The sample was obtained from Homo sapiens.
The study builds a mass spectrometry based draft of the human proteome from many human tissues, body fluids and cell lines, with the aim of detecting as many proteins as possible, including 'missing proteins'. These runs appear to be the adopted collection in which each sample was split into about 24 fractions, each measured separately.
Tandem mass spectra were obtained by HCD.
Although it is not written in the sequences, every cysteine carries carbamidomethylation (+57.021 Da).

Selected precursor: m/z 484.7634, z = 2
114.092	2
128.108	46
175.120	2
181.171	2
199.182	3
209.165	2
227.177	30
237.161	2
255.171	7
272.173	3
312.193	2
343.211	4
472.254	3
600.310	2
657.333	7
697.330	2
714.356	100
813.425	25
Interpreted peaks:
- y7, 714.356
- a1, 128.108
- a2, 227.177
- y8, 813.425
- b2, 255.171
- y6, 657.333
- y3, 343.211
- y4, 472.254
- y2, 272.173
- y1, 175.120
- y5, 600.310
- b2-18, 237.161
- y7-17, 697.330
- b3, 312.193
Candidate: (+42.01)-IVGGQEAPR (secure, 99%)
PTMs: acetylation on the N-terminus; Chemical formula: C41H69N13O14; Theoretical neutral mass: 967.5087 Da; Explained intensity: 96%; Observed mass: 967.512 Da